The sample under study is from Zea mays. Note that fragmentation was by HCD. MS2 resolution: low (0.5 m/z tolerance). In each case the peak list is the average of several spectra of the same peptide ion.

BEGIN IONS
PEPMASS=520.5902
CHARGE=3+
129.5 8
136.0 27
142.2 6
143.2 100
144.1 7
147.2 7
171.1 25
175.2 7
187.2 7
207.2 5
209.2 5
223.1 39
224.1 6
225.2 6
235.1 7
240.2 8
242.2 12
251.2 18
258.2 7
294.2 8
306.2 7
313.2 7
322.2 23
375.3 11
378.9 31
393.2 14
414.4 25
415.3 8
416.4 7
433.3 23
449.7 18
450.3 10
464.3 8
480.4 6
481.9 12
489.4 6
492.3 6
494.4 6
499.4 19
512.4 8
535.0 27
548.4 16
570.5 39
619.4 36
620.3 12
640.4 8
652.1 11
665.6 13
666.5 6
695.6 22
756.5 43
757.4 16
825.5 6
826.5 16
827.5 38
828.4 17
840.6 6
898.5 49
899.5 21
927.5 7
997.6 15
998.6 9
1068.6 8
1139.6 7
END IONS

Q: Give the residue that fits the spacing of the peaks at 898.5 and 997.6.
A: Observed 99.1, residue mass 99.1, matched to valine (V).

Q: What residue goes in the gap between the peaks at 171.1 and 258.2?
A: Here the gap is 87.1, a match for serine (S) with its residue mass of 87.0.

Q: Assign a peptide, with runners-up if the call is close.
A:
* GISYAAVAAHADNSGR (secure, 99%)

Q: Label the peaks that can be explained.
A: y1 = 175.2, y4 = 433.3, y5 = 548.4, y6 = 619.4, y7 = 756.5, y7²⁺ = 378.9, y8 = 827.5, y8²⁺ = 414.4, y9 = 898.5, y9²⁺ = 449.7, y10 = 997.6, y10²⁺ = 499.4, y11 = 1068.6, y11²⁺ = 535.0, y12 = 1139.6, y12²⁺ = 570.5, y13²⁺ = 652.1, y14²⁺ = 695.6, b2 = 171.1, b3 = 258.2, b5 = 492.3, b3-H2O = 240.2, a2 = 143.2, Y immonium = 136.0, y6 M+1 = 620.3, y7 M+1 = 757.4, y8 M+1 = 828.4, y9 M+1 = 899.5, y10 M+1 = 998.6

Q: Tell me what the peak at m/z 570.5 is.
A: m/z 570.5 is y12²⁺: the last 12 residues (AAVAAHADNSGR), charge 2+.